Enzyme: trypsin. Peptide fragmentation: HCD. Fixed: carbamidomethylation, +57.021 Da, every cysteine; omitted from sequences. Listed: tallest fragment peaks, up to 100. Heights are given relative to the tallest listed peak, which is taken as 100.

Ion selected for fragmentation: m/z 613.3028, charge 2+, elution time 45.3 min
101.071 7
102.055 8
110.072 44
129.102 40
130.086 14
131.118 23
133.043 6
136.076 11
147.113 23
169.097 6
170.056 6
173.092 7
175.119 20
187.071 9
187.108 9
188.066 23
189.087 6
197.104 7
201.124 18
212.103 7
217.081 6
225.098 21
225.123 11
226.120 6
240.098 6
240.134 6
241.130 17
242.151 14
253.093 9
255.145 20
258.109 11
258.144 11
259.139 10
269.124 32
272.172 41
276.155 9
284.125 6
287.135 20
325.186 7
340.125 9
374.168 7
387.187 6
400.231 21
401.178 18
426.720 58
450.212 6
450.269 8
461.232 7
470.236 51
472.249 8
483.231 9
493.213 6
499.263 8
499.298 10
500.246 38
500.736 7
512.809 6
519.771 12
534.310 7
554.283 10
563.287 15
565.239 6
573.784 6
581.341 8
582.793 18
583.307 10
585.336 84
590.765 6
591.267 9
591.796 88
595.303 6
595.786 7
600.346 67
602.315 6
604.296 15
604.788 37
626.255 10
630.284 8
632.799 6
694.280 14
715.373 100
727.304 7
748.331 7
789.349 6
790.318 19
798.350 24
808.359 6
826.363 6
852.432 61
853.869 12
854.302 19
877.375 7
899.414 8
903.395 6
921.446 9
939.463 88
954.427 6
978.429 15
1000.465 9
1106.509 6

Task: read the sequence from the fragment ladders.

The precursor ion (m/z 613.3028, charge 2+) has a neutral mass of 1224.591 Da.

Start at 19.018 (water plus a proton) and follow the y series from the C-terminus:
y1 175.119: +156.101 = R
y2 272.172: +97.053 = P
y3 400.231: +128.059 = Q
y4 499.298: +99.067 = V
y5 600.346: +101.048 = T
y6 715.373: +115.027 = D
y7 852.432: +137.059 = H
y8 939.463: +87.031 = S
Going from the last y ion to the whole peptide (MH+): 286.14 = a gap of unknown composition

Take a proton (1.007) as the start and read the b series from the N-terminus:
b ion 188.066: +187.059 = a gap of unknown composition
b ion 287.135: +99.069 = V
b ion 374.168: +87.033 = S
b ion 626.255: +252.087 = a gap (could be D + H, in either order)
b ion 727.304: +101.049 = T
b ion 826.363: +99.059 = V
b ion 954.427: +128.064 = Q
MH+ - H2O - last b ion: 253.16 = a gap (could be P + R, in either order)

So far the sequence reads <gap 187.059>VSHDTVQPR, with masses in place of the unread parts.

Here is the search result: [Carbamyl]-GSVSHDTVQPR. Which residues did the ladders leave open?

- [Carbamyl]-GS: calculated 187.059, observed 187.059
The peptide's calculated mass is 1224.585 Da.

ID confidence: very strong
Fragment ions: 715.37 y6, 939.46 y8, 600.35 y5, 852.43 y7, 426.72 y7++, 470.24 y8++, 110.07 immonium H, 272.17 y2, 604.79 p-NH3++, 269.12 b3-H2O, 188.07 b2, 225.10 int(SH), 400.23 y3, 255.15 y2-NH3, 287.14 b3, 175.12 y1, 201.12 int(TV), 563.29 y10++, 604.30 p-H2O++, 519.77 y9++, 554.28 y10-H2O++, 626.26 b6, 499.30 y4, 259.14 a3, 340.13 int(SHD), 187.11 int(SV), 921.45 y8-H2O, 253.09 int(HD), 197.10 int(SH-CO), 461.23 y8-H2O++, 325.19 int(VQP), 374.17 b4, 101.07 immonium Q, 727.30 b7, 226.12 int(QP), 170.06 b2-H2O, 826.36 b8, 954.43 b9, 169.10 int(SV-H2O), 217.08 int(DT), 808.36 b8-H2O, 493.21 b5-H2O, 189.09 int(DT-CO)